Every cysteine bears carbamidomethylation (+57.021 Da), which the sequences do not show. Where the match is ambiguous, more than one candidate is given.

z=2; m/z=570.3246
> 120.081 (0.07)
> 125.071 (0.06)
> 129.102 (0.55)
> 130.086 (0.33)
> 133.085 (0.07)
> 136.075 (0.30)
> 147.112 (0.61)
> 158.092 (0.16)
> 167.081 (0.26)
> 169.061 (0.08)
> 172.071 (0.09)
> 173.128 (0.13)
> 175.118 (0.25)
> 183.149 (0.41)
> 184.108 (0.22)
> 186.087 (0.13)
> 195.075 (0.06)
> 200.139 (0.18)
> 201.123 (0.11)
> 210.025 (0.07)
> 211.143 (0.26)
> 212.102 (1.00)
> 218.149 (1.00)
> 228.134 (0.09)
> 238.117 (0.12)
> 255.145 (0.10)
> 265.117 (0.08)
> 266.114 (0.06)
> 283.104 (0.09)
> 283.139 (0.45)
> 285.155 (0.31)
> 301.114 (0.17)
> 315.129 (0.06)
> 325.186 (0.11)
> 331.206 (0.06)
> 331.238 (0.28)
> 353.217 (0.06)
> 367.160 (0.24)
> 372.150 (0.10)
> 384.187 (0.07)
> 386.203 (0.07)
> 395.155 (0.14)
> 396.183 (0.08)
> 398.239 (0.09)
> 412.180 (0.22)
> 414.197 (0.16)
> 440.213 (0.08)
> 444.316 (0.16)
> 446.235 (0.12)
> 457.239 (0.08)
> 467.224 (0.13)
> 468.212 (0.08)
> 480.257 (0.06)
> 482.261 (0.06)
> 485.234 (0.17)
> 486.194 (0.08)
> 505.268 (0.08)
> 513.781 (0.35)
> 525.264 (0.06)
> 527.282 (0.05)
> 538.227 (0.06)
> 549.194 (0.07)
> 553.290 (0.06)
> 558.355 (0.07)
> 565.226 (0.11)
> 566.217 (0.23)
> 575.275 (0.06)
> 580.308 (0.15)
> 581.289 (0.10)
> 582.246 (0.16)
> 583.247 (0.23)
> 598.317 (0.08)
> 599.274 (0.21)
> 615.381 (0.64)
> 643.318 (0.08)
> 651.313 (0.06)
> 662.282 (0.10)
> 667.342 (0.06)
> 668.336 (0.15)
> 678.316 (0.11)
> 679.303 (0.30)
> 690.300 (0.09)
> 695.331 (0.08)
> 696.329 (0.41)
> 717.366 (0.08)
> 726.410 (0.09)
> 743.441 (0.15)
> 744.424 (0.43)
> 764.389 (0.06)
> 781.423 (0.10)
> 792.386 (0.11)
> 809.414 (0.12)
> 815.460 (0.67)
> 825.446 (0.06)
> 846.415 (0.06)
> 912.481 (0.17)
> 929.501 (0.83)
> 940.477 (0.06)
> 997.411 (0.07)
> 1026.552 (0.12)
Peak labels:
y1 147.112
y2 218.149
y4 444.316
y5 558.355
y6 615.381
y7 744.424
y8 815.460
y9 929.501
y10 1026.552
y10++ 513.781
b2 211.143
b3 325.186
b5 525.264
b7 696.329
b8 809.414
y1-H2O 129.102
y1-NH3 130.086
y2-H2O 200.139
y2-NH3 201.123
y7-H2O 726.410
y9-NH3 912.481
y10-NH3++ 505.268
b7-H2O 678.316
b7-NH3 679.303
b8-NH3 792.386
a2 183.149
a7 668.336
a8 781.423
internal NA-CO 158.092
internal GN 172.071
internal PN-CO 184.108
internal NA 186.087
internal PN 212.102
internal NL 228.134
internal EGN-H2O 283.104
internal PNA 283.139
internal GNL 285.155
internal EGN 301.114
internal NAE 315.129
internal NAEG 372.150
internal GNLI 398.239
internal PNAE 412.180
internal EGNL 414.197
internal PNAEGN 583.247
Top hit: LPNAEGNLIAK (prob. 99%)
Monoisotopic mass: 1138.6346 Da | Precursor error: +0.0 ppm | Matched intensity: 67% | Bond coverage: 10 of 10 | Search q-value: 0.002 | Precursor neutral mass: 1138.635 Da | Cleavage: one end was not made by the enzyme | Order not fixed by the main ion series: none

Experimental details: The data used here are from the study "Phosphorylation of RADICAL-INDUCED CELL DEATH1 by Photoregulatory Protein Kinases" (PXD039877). The sample comes from Arabidopsis thaliana. Experimental condition: material: recombinant GST-RCD1 protein; extract: TiO2 phosphopeptide enrichment. Protease for the digest: trypsin. MS2 spectra: HCD, acquired on Q Exactive HF.